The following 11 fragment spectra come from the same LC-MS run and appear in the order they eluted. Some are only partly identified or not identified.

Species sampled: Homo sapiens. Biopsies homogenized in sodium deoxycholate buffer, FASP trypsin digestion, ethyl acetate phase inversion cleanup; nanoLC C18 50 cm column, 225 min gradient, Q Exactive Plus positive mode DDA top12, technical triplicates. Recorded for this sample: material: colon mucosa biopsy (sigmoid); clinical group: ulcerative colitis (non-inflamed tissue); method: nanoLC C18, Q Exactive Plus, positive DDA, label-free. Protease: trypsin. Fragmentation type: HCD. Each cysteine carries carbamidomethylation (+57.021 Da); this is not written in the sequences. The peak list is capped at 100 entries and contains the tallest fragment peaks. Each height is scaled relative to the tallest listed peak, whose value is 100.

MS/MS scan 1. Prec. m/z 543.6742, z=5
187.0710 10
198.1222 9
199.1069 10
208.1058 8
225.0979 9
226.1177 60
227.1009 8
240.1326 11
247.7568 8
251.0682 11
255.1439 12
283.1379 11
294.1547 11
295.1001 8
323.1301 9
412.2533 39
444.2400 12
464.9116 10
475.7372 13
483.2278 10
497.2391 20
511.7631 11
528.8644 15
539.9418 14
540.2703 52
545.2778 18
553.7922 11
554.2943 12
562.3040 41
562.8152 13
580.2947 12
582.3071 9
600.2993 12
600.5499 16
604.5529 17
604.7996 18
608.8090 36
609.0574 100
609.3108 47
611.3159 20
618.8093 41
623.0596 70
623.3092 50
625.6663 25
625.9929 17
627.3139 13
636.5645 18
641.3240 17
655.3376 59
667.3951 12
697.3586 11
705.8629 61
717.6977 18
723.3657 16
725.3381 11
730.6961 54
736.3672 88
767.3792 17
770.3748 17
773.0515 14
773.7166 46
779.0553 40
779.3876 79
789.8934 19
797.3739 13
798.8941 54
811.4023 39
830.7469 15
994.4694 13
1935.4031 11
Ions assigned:
ion	m/z
y6	667.3951
y7++	412.2533
y10++	562.3040
y12++	655.3376
y13++	705.8629
y14++	770.3748
y15++	798.8941
y21+++	736.3672
y22+++	779.0553
y23+++	811.4023
b3	226.1177
b4	283.1379
y10-NH3++	553.7922
y15-H2O++	789.8934
b3-H2O	208.1058
a3	198.1222
a4	255.1439
prec-NH3^5	540.2703
y10-NH3++ M+1	554.2943
y22+++ M+1	779.3876
Best match: GPAGPQGPRGDKGETGEQGDRGIKGHR (prob. 0.90)
PTMs: none
Precursor error: -1.7 ppm
Source protein: Collagen alpha-1(I) chain (COL1A1, P02452)

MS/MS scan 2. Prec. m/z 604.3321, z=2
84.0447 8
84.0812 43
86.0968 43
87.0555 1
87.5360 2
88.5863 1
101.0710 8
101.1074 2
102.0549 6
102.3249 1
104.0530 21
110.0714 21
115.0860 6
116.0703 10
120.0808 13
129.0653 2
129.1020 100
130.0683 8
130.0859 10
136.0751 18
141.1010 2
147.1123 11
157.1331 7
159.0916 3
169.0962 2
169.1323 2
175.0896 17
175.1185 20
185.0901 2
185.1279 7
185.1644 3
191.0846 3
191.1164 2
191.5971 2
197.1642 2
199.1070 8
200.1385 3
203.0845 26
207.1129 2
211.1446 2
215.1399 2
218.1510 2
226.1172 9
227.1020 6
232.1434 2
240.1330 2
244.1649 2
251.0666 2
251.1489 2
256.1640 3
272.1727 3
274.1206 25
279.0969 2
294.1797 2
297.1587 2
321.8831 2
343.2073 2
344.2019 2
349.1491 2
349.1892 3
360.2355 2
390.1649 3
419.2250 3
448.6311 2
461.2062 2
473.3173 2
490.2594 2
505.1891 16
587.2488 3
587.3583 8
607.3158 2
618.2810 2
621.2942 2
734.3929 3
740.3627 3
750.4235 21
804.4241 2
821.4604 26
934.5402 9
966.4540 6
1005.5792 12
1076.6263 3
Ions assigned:
ion	m/z
y1	175.1185
y3	360.2355
y4	473.3173
y5	587.3583
y5++	294.1797
y6	750.4235
y7	821.4604
y8	934.5402
y9	1005.5792
y10	1076.6263
b2	203.0845
b3	274.1206
b6	621.2942
y3-NH3	343.2073
y7-NH3	804.4241
a2	175.0896
internal-AAL	256.1640
internal-AYN	349.1491
internal-ALAY	419.2250
immonium K-NH3	84.0812
immonium L/I	86.0968
immonium N	87.0555
immonium K	101.1074
immonium M	104.0530
immonium Y	136.0751
Best match: MAALAYNLGKR (prob. 0.99)
PTMs: none
Precursor error: -3.9 ppm
Source protein: N-acetylneuraminate (7)9-O-acetyltransferase (CASD1, Q96PB1)

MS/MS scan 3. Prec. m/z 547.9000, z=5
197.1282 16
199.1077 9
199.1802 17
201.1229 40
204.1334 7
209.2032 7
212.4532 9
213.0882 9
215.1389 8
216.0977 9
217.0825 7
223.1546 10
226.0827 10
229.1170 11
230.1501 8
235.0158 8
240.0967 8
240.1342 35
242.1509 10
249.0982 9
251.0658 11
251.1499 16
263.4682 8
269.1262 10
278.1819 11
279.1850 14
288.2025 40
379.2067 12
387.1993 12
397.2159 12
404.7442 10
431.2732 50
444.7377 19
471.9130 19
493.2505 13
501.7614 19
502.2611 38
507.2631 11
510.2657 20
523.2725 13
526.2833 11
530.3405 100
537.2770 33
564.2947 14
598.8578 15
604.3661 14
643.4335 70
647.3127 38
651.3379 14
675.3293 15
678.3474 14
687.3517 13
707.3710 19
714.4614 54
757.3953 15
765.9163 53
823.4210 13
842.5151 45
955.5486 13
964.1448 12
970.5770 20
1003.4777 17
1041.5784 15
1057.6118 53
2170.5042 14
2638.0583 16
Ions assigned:
ion	m/z
y3	431.2732
y4	530.3405
y6	714.4614
y7	842.5151
y8	970.5770
y9	1057.6118
y13++	765.9163
y13-NH3++	757.3953
b3-H2O	269.1262
b5-H2O	510.2657
b8-H2O++	444.7377
b9-H2O++	501.7614
b10-H2O++	537.2770
b12-H2O++	651.3379
internal-SI	201.1229
internal-SQ	216.0977
internal-DT	217.0825
internal-HI-CO	223.1546
internal-ID	229.1170
internal-IQ	242.1509
internal-HI	251.1499
internal-IQH	379.2067
internal-HIQN	493.2505
b9-H2O++ M+1	502.2611
Best match: QASIQHIQNAIDTEKSQQALVQKR via the M+1 peak (prob. 0.90)
PTMs: none
Source protein: ATP synthase peripheral stalk subunit b, mitochondrial (ATP5PB, P24539)

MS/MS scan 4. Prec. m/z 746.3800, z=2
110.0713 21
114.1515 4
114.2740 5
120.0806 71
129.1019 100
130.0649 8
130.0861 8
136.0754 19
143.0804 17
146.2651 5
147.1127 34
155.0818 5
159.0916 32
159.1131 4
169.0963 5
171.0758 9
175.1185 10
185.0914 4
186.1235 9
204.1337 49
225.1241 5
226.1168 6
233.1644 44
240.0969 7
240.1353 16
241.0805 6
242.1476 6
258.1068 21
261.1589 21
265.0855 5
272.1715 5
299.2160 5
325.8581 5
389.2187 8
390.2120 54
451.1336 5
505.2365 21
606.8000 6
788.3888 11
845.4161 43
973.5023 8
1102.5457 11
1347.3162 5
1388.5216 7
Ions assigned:
ion	m/z
y1	147.1127
y2	204.1337
y3	390.2120
y4	505.2365
y7	788.3888
y8	845.4161
y9	973.5023
y10	1102.5457
b2	261.1589
b3	389.2187
y1-H2O	129.1019
y1-NH3	130.0861
y2-H2O	186.1235
y11-H2O++	606.8000
a2	233.1644
internal-GP	155.0818
internal-PS	185.0914
internal-QE-H2O	240.0969
internal-LQ	242.1476
internal-QE	258.1068
immonium F	120.0806
immonium W	159.0916
Best match: FLQEKGPSVDWGK via the M+1 peak (prob. 0.90)
PTMs: none
Source protein: UTP--glucose-1-phosphate uridylyltransferase (UGP2, Q16851)

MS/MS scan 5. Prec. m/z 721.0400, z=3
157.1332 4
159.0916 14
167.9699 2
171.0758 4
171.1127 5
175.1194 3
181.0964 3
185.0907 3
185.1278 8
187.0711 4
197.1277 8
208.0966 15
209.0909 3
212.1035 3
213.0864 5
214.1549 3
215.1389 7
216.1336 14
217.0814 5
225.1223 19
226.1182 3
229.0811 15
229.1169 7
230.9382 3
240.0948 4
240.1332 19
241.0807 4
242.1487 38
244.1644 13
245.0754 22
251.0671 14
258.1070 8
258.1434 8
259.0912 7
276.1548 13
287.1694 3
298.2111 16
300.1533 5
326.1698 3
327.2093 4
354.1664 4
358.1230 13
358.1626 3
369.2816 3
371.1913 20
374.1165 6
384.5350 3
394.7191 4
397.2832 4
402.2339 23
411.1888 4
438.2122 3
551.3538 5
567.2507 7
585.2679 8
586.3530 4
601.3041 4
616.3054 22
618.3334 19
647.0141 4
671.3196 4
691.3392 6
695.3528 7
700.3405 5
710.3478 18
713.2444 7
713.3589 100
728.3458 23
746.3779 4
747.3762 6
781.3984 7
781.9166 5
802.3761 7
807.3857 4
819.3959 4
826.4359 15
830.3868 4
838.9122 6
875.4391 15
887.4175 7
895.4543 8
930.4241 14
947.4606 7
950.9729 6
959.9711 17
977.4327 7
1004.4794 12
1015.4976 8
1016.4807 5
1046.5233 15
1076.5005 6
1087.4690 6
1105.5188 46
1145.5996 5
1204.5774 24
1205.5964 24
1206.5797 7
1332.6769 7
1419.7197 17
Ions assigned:
ion	m/z
y2	276.1548
y4	618.3334
y5	747.3762
y6	875.4391
y7	1004.4794
y8	1105.5188
y9	1204.5774
y10	1332.6769
y11	1419.7197
y13++	781.3984
y14++	838.9122
y15++	895.4543
y16++	959.9711
b2	242.1487
b3	371.1913
y2-H2O	258.1434
y4-NH3	601.3041
y16-H2O++	950.9729
y17-NH3++	1015.4976
b2-NH3	225.1223
b3-NH3	354.1664
a2	214.1549
internal-DAA	258.1070
internal-ASK	287.1694
internal-LDA	300.1533
internal-ELD	358.1626
immonium W	159.0916
Best match: LQELDAASKVTEQEWREK via the M+1 peak (prob. 0.90)
PTMs: none
Source protein: Clathrin light chain B (CLTB, P09497)

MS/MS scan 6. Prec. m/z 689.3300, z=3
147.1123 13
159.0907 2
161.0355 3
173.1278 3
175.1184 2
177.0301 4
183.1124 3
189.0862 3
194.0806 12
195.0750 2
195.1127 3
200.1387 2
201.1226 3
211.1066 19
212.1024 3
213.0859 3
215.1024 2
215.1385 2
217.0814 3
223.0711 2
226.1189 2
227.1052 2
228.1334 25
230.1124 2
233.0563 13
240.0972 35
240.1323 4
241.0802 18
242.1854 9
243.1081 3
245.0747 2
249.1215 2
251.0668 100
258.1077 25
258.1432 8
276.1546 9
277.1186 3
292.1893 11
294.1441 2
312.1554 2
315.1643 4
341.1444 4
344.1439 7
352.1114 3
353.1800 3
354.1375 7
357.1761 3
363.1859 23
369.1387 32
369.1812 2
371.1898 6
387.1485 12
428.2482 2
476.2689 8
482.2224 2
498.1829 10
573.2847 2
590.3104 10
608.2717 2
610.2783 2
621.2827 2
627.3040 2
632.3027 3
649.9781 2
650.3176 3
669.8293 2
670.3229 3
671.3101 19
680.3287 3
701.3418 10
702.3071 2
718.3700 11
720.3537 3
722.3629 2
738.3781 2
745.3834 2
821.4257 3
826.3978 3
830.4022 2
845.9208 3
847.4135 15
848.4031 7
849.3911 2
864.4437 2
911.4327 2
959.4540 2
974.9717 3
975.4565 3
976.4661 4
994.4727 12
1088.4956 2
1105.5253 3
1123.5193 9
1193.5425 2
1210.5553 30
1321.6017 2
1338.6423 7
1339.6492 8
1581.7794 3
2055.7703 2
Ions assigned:
ion	m/z
y1	147.1123
y2	276.1546
y3	363.1859
y4	476.2689
y5	590.3104
y6	718.3700
y7	847.4135
y8	994.4727
y9	1123.5193
y10	1210.5553
y11	1338.6423
y11++	669.8293
b2	228.1334
b3	357.1761
y2-H2O	258.1432
y5-NH3	573.2847
y6-NH3	701.3418
y8-H2O	976.4661
y16-NH3++	975.4565
b2-NH3	211.1066
a2	200.1387
internal-NLS	315.1643
internal-QEQ[Deamidated]-H2O	369.1387
internal-QEQ[Deamidated]	387.1485
y11 M+1	1339.6492
Best match: VQEQ[Deamidated]ELKSEFEQNLSEK (prob. 0.65); VQEQELKSEFEQNLSEK via the M+1 peak (prob. 0.20)
Source protein: MICOS complex subunit MIC60 (IMMT, Q16891)

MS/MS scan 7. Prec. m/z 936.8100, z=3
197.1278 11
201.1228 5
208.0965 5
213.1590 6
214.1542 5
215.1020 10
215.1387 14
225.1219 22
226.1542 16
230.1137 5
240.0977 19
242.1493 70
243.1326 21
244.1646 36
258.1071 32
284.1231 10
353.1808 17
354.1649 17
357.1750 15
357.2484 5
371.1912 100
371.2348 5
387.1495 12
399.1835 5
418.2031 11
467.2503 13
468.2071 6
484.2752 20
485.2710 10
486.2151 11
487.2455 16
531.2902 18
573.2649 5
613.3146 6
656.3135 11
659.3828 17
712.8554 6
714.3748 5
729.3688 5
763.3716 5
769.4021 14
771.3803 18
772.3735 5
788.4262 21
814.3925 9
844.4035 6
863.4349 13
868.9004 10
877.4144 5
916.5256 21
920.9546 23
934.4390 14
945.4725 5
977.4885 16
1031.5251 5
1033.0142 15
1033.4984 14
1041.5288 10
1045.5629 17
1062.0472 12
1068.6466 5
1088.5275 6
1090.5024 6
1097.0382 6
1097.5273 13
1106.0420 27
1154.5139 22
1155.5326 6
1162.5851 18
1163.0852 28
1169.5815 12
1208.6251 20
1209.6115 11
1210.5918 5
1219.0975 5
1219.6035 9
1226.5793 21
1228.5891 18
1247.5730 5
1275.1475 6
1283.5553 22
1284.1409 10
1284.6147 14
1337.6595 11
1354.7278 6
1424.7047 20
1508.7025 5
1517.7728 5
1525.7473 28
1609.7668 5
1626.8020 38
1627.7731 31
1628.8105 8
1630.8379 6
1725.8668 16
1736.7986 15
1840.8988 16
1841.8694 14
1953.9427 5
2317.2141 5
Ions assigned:
ion	m/z
y3	418.2031
y4	531.2902
y5	659.3828
y6	788.4262
y7	916.5256
y8	1045.5629
y9	1208.6251
y10	1337.6595
y11	1424.7047
y11++	712.8554
y12	1525.7473
y12++	763.3716
y13	1626.8020
y14	1725.8668
y14++	863.4349
y15	1840.8988
y15++	920.9546
y16	1953.9427
y16++	977.4885
y17++	1041.5288
y18++	1106.0420
y19++	1162.5851
b2	242.1493
b3	371.1912
b4	484.2752
y12-NH3	1508.7025
y13-NH3	1609.7668
y17-NH3++	1033.0142
y18-H2O++	1097.0382
y18-NH3++	1097.5273
y20-NH3++	1210.5918
y21-NH3++	1275.1475
b2-NH3	225.1219
b3-H2O	353.1808
b3-NH3	354.1649
b4-NH3	467.2503
a2	214.1542
internal-VT	201.1228
internal-DV	215.1020
internal-EI-CO	215.1387
internal-QE-CO	230.1137
internal-QE-H2O	240.0977
internal-EI	243.1326
internal-QE	258.1071
internal-QLD	357.1750
internal-EKLN	485.2710
y19++ M+1	1163.0852
Best match: IQEIIEQLDVTTSEYEKEKLNER via the M+1 peak (prob. 0.85)
PTMs: none
Source protein: 60 kDa heat shock protein, mitochondrial (HSPD1, P10809)

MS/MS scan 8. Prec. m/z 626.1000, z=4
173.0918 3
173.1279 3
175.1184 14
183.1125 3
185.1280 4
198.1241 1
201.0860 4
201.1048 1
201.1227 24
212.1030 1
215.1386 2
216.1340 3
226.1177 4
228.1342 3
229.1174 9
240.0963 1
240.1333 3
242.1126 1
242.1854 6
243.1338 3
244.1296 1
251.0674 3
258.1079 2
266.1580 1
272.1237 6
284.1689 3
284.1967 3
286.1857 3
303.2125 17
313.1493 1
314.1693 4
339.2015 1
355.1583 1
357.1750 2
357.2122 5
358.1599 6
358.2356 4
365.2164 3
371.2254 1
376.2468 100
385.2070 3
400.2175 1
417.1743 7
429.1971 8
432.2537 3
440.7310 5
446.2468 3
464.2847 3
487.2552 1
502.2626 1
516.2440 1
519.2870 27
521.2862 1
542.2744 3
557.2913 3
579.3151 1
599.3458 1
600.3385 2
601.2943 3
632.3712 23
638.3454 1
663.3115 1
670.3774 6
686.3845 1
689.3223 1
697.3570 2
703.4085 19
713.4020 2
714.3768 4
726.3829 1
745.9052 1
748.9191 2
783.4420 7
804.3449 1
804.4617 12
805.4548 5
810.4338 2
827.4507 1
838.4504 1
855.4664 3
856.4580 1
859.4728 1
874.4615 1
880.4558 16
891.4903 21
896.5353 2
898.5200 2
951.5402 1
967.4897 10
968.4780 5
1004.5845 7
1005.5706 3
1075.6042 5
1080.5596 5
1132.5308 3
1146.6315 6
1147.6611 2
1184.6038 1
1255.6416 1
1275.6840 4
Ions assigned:
ion	m/z
y1	175.1184
y2	303.2125
y3	432.2537
y4	519.2870
y5	632.3712
y6	703.4085
y7	804.4617
y8	891.4903
y8++	446.2468
y9	1004.5845
y10	1075.6042
y11	1146.6315
y12	1275.6840
y12++	638.3454
y14++	745.9052
y16++	859.4728
y18++	951.5402
b2	242.1854
b3	357.2122
b5	599.3458
b6	670.3774
b8	896.5353
b13++	713.4020
b14++	748.9191
b15++	805.4548
y2-NH3	286.1857
y4-NH3	502.2626
y6-NH3	686.3845
y8-NH3	874.4615
b3-H2O	339.2015
internal-EAA	272.1237
internal-LEA	314.1693
internal-DLE	358.1599
internal-EAAL	385.2070
internal-KEAA	400.2175
internal-DLEA	429.1971
Best match: LKDLEALLNSKEAALSTALSEKR via the M+1 peak (prob. 0.90)
PTMs: none
Source protein: Prelamin-A/C (LMNA, P02545)

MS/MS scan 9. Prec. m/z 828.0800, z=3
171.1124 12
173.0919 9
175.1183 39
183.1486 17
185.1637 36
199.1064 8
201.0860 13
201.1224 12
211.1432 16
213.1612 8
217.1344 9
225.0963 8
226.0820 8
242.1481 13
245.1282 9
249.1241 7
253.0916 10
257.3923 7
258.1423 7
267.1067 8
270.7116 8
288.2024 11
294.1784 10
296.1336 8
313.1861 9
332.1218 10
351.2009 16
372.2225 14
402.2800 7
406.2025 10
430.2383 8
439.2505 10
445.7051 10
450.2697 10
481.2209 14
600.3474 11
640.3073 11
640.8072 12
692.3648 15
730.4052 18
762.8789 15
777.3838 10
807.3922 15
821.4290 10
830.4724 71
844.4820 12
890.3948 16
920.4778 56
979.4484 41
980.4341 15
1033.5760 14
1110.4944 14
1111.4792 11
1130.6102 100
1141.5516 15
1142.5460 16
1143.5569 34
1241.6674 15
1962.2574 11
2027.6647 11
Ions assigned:
ion	m/z
y2	294.1784
y3	351.2009
y4	450.2697
y6	692.3648
y7	807.3922
y8	920.4778
y9	1033.5760
y10	1130.6102
b11	979.4484
b12	1110.4944
y11-H2O	1241.6674
b3-H2O	332.1218
b10-H2O	890.3948
b10-H2O++	445.7051
b11-H2O++	481.2209
internal-PLLD	439.2505
Best match: DSFKAGGSASAMLQ[Deamidated]PLLDNQVGFK (prob. 0.60); DSFKAGGSASAMLQPLLDNQVGFK via the M+1 peak (prob. 0.25)
Source protein: Proteasome subunit beta type-1 (PSMB1, P20618)

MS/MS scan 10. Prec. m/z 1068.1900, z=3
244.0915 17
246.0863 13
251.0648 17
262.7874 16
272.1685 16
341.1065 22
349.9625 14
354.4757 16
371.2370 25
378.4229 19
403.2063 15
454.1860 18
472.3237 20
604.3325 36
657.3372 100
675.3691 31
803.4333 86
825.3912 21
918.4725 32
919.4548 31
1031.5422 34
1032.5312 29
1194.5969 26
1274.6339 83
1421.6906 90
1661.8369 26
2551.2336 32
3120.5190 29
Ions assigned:
ion	m/z
y6	604.3325
y7	675.3691
y8	803.4333
y9	918.4725
y10	1031.5422
y12	1274.6339
y13	1421.6906
b14-H2O++	825.3912
internal-NE	244.0915
Best match: IVEEANKAFEYNMQIFNELDQAGSTLAR via the M+1 peak (prob. 0.85)
PTMs: none
Source protein: Heme oxygenase 2 (HMOX2, P30519)

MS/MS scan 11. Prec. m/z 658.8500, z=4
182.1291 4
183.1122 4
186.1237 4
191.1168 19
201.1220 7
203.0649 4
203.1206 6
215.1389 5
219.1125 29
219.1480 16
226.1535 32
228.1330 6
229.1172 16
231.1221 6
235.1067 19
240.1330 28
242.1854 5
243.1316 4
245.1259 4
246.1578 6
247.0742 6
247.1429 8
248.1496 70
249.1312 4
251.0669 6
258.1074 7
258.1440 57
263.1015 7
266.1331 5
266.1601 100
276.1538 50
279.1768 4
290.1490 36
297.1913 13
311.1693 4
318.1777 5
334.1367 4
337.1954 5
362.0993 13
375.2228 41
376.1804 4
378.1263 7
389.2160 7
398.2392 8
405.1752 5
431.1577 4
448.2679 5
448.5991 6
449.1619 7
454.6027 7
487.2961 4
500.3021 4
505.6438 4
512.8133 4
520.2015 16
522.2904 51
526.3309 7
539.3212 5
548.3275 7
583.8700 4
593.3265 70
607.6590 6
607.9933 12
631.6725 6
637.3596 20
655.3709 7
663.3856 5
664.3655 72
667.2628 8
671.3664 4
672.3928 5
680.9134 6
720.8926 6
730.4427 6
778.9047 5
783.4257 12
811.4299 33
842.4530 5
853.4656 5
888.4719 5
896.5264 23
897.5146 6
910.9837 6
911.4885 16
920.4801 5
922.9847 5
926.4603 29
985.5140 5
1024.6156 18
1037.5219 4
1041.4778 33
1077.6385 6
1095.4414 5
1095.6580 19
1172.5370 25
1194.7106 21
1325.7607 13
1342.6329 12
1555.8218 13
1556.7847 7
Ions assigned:
ion	m/z
y2	276.1538
y3	375.2228
y4	522.2904
y5	593.3265
y6	664.3655
y7	811.4299
y8	926.4603
y9	1041.4778
y10	1172.5370
y12	1342.6329
b2	266.1601
b4++	246.1578
b6	663.3856
b12++	680.9134
b13++	730.4427
b13+++	487.2961
b15++	853.4656
b16++	910.9837
b16+++	607.6590
y2-H2O	258.1440
b2-H2O	248.1496
b2-NH3	249.1312
b12-NH3++	672.3928
internal-FA-CO	191.1168
internal-VE-CO	201.1220
internal-FA	219.1125
internal-FV-CO	219.1480
internal-KP	226.1535
internal-VE	229.1172
internal-DF-CO	235.1067
internal-LK	242.1854
internal-MD	247.0742
internal-FV	247.1429
internal-EQ	258.1074
internal-DF	263.1015
internal-FAA	290.1490
internal-PKA	297.1913
internal-AFV	318.1777
internal-DFA	334.1367
internal-MDD	362.0993
internal-DDF	378.1263
internal-AAFV	389.2160
internal-PKAT	398.2392
internal-DFAA	405.1752
internal-DDFA	449.1619
internal-PKATK	526.3309
internal-PKATKE	655.3709
b16+++ M+1	607.9933
b16++ M+1	911.4885
Best match: HKPKATKEQLKAVMDDFAAFVEK via the M+1 peak (prob. 0.90)
PTMs: none
Source protein: Albumin (ALB, P02768)